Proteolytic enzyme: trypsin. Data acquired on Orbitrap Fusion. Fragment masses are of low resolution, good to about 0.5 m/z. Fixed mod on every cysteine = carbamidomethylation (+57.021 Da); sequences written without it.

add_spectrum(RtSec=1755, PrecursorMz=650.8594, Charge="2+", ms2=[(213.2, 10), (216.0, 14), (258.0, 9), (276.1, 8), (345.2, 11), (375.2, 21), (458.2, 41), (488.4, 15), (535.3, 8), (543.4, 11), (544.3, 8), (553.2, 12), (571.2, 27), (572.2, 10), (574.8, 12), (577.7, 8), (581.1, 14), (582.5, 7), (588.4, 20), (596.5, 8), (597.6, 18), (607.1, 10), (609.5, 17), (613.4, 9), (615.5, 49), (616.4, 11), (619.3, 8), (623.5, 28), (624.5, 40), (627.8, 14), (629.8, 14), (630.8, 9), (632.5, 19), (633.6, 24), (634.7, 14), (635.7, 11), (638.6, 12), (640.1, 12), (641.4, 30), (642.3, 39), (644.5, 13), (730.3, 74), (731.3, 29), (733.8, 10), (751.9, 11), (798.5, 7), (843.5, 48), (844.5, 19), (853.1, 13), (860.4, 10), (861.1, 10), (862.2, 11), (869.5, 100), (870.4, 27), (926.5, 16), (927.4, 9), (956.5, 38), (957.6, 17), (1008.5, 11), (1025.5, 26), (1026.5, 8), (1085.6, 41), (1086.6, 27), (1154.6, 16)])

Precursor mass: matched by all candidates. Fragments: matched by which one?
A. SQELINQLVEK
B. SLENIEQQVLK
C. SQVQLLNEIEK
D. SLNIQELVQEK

A, that is, SQELINQLVEK. A count of matched b and y ions gives 17 for A, 3 for B, 8 for C and 6 for D.

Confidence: almost certain, 99%
Peak identities: 216.0 = b2 | 276.1 = y2 | 345.2 = b3 | 375.2 = y3 | 458.2 = b4 | 488.4 = y4 | 543.4 = y9^2 or a5 | 553.2 = b5-H2O | 571.2 = b5 | 572.2 = b5+i | 642.3 = p-H2O^2 | 730.3 = y6 | 731.3 = y6+i | 843.5 = y7 | 844.5 = y7+i | 926.5 = b8 | 927.4 = b8+i | 956.5 = y8 | 957.6 = y8+i | 1008.5 = b9-NH3 | 1025.5 = b9 | 1026.5 = b9+i | 1085.6 = y9 | 1086.6 = y9+i | 1154.6 = b10